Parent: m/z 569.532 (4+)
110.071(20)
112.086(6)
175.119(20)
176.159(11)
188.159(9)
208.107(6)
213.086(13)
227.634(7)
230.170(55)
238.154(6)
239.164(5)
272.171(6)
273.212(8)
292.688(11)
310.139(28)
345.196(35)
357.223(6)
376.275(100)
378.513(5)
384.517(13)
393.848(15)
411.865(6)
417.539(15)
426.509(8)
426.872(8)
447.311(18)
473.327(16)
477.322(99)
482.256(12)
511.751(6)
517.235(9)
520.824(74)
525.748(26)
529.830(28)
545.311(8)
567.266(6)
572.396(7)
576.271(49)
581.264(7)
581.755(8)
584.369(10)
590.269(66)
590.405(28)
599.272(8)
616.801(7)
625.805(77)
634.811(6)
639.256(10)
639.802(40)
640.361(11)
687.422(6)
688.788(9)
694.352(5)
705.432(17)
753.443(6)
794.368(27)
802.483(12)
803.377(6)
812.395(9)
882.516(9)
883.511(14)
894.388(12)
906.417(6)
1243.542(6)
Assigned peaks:
mz,ion
376.275,y1 +K(tmt)
477.322,y2 +T
239.164,y2^2+
590.405,y3 +L
705.432,y4 +D
802.483,y5 +P
345.196,b1 +(tmt)-D
482.256,b2 +H
639.256,b8^2+
426.509,b8^3+
688.788,b9^2+ +V
572.396,y3-H2O
687.422,y4-H2O
882.516,y6-NH3
894.388,b6-H3PO4
525.748,b7-H3PO4^2+
590.269,b8-H3PO4^2+
639.802,b9-H3PO4^2+
794.368,b12-H3PO4^2+
213.086,internal-PD
310.139,internal-PPD
110.071,immonium H
112.086,immonium R-NH3
230.170,whole tag
Likeliest peptide: (tmt)-DHS(ph)NNDREVPPDLTK(tmt) 0.99
Elemental formula: C87[13C]8H154N25[15N]2O35P
Backbone bonds with an ion: 9 of 14
Source protein: THO complex subunit 2 (THOC2, Q8NI27)
Residues whose order the peaks leave open: S3-E8

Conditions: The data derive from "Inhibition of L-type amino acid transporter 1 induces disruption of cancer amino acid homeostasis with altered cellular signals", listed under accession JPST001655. Taxonomy: Homo sapiens. Phosphoproteomics of three human biliary tract cancer cell lines treated briefly with the LAT1 inhibitor JPH203 versus untreated controls. Cells were treated for 15 or 30 minutes to find immediate phosphorylation signaling changes. The sample: material: biliary tract cancer cells; strain: KKU-055; time: 30 min; extract: Fe(III)-IMAC phosphopeptide enrichment. Proteins were subjected to digestion with trypsin. The mass spectrometer used for acquisition was Q Exactive.